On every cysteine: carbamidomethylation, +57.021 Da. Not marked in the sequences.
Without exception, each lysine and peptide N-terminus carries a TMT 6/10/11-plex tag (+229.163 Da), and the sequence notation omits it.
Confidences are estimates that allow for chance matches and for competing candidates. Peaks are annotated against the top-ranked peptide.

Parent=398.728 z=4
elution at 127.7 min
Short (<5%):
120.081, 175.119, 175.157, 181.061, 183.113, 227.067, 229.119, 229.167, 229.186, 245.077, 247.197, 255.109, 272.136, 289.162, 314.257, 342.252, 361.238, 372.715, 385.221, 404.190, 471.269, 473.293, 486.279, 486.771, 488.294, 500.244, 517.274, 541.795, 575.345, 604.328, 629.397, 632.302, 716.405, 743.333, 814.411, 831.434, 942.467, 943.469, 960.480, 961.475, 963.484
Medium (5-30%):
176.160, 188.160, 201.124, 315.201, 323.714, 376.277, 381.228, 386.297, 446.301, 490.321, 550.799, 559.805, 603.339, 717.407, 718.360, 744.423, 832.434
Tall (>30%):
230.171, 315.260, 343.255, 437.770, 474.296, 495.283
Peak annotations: y1 at 376.277, y2 at 490.321, y3^2 at 323.714, y4^2 at 381.228, y5^2 at 437.770, y6^2 at 495.283, y7^2 at 559.805, b1 at 343.255, b2 at 474.296, b3 at 603.339, b4 at 718.360, y2-17 at 473.293, y3-17 at 629.397, y3-17^2 at 315.201, y4-17 at 744.423, y4-17^2 at 372.715, y6-18^2 at 486.279, y6-17^2 at 486.771, y7-18^2 at 550.799, a1 at 315.260, a2 at 446.301, a3 at 575.345, int(DL-28) at 201.124, int(ED-18) at 227.067, int(DL) at 229.119, int(ED) at 245.077, int(DR) at 272.136, int(LDR) at 385.221, int(DLDR) at 500.244, whole tag at 230.171
Likeliest peptide: LMEDLDRNK [high, 99%]
Chemical formula: C62[13C]8H120N16[15N]2O21S | Monoisotopic mass: 1590.8805 Da | From protein: Protein S100-A6 (S100A6, P06703) | Position in protein: 56-64

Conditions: Derived from Homo sapiens. Recorded for this sample: material: lung tissue; clinical group: never-smoker lung adenocarcinoma without EGFR or ALK alteration; extract: tryptic peptides, high-pH reversed-phase fraction, global proteome; fraction: 16. Digestion: trypsin. The instrument in this experiment was Q Exactive; ions were fragmented by HCD.